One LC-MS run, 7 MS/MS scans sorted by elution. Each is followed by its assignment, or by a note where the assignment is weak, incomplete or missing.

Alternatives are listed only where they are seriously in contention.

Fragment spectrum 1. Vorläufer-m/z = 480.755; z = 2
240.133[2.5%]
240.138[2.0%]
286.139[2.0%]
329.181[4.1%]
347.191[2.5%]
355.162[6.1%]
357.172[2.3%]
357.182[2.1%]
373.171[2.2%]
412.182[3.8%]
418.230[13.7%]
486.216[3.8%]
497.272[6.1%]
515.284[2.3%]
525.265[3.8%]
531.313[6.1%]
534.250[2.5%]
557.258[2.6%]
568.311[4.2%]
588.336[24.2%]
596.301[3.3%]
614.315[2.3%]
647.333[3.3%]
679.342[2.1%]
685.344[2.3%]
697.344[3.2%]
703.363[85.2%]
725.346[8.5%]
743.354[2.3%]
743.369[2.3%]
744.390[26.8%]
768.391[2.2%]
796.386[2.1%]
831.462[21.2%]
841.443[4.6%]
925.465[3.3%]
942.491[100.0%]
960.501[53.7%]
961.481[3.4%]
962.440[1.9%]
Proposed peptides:
#1 EKDGLAEAK (prob. 99%)
Matched intensity: 58% | Stretches of unproven order: A8-K9
Assigned peaks:
347.19	y3
418.23	y4
531.31	y5
588.34	y6
703.36	y7
831.46	y8
373.17	b3
614.32	b6
743.35	b7
329.18	y3-H2O
685.34	y7-H2O
240.13	b2-H2O
355.16	b3-H2O
412.18	b4-H2O
525.27	b5-H2O
596.30	b6-H2O
725.35	b7-H2O
796.39	b8-H2O
960.50	precursor
286.14	int(DGL)

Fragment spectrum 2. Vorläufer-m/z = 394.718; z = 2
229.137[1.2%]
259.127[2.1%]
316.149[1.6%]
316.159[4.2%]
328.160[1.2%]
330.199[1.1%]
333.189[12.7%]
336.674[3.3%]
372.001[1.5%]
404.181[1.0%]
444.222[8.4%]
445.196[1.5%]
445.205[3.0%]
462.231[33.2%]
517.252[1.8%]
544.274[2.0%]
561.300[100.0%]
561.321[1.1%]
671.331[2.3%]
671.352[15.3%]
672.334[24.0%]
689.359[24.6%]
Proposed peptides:
#1 VQVESAR (prob. 90%)
Matched intensity: 94% | Stretches of unproven order: S5-R7
Assigned peaks:
333.19	y3
462.23	y4
561.30	y5
689.36	y6
316.16	y3-NH3
444.22	y4-H2O
445.21	y4-NH3
544.27	y5-NH3
671.35	y6-H2O
672.33	y6-NH3
336.67	y6-NH3(2+)
316.15	int(VES)

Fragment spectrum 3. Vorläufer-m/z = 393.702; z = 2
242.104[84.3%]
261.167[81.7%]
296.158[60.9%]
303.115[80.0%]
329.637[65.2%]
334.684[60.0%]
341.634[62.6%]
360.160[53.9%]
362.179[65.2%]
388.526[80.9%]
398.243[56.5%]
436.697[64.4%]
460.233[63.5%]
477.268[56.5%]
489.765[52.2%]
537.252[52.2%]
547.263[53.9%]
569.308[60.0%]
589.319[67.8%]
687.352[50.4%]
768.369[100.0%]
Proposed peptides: no confident match

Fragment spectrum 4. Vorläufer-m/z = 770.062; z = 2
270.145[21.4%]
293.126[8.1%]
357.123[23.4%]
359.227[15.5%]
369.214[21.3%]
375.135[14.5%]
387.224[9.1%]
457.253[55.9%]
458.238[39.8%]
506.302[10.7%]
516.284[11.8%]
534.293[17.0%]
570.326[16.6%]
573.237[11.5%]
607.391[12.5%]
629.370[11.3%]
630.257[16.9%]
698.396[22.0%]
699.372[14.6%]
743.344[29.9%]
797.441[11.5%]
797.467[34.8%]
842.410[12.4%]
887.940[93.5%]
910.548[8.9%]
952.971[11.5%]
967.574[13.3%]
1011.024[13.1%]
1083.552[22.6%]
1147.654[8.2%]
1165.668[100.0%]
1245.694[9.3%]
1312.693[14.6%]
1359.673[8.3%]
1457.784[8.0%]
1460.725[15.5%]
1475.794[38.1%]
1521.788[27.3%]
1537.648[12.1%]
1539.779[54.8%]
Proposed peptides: no confident match

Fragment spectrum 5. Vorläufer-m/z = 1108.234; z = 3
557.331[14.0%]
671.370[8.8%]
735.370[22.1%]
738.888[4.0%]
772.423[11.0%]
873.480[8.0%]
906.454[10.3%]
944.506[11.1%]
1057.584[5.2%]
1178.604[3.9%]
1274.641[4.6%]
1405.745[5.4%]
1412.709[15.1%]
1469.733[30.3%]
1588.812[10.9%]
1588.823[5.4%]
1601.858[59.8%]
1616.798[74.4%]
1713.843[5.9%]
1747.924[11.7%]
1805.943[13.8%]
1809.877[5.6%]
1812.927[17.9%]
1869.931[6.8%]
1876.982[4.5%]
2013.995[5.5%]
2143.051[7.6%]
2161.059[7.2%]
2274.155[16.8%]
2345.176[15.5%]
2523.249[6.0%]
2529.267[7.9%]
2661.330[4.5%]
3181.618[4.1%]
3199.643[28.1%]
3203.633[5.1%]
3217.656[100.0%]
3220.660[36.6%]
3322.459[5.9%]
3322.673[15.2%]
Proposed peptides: unassigned

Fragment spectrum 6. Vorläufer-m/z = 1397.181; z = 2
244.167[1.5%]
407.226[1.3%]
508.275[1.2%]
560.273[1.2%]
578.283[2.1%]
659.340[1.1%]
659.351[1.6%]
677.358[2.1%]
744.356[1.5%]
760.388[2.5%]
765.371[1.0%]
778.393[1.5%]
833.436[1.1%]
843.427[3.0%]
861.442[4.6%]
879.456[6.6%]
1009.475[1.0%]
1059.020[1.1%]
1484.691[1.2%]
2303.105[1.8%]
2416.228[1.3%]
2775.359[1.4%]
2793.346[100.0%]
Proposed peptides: no peptide assigned

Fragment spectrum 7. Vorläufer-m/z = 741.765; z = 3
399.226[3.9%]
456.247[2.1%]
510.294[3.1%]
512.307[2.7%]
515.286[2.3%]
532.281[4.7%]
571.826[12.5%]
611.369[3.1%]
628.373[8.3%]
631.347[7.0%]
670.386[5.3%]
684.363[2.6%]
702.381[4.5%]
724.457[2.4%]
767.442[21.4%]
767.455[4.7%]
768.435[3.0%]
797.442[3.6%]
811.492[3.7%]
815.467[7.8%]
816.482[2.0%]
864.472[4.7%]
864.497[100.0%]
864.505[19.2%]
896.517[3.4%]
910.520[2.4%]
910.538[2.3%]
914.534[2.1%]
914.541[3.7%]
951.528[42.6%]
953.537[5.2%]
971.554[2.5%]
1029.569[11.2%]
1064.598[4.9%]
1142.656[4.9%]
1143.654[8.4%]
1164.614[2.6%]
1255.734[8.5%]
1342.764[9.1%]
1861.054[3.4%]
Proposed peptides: no reliable match

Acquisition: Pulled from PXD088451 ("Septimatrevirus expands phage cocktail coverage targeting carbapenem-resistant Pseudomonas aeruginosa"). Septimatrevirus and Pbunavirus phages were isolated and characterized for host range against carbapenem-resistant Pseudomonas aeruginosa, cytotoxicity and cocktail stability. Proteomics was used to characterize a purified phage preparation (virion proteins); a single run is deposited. The protein sample was treated with trypsin for digestion. The mass spectrometer was timsTOF HT.